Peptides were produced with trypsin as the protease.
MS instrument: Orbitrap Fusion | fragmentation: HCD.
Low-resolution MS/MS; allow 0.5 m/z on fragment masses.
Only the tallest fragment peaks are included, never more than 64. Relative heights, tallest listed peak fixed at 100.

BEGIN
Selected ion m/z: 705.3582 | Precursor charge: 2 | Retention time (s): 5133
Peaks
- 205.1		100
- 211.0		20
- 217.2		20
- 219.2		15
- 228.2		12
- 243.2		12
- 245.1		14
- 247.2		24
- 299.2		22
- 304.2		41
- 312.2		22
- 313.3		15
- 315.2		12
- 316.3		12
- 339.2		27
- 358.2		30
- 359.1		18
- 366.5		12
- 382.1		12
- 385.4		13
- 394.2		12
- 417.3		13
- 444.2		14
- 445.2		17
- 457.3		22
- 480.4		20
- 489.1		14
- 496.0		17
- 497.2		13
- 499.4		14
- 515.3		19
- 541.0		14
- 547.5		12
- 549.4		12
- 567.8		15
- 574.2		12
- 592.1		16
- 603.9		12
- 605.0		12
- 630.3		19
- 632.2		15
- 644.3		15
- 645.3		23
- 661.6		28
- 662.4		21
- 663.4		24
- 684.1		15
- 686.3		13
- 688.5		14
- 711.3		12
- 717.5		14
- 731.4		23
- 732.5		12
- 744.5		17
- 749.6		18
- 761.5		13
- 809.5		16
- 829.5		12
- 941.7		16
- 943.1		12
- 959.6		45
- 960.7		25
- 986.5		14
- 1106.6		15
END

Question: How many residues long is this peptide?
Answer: A total of 12 residues.

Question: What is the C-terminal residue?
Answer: Tryptophan [W].

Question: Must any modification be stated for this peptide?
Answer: No, nothing to report.

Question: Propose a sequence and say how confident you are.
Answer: SELGQFSPIFVW
Reliability: 99%

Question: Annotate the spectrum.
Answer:
y1: 205.1
b2: 217.2
y2: 304.2
b3-H2O: 312.2
b5: 515.3
b6-H2O: 644.3
b6-NH3: 645.3
y5: 661.6
b6: 662.4
b7-H2O: 731.4
b7-H2O M+1: 732.5
b7: 749.6
b8-NH3: 829.5
b9: 959.6
b9 M+1: 960.7
b10: 1106.6

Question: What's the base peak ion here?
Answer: mz=205.1; ion=y1; description=the last residue (W), charge 1+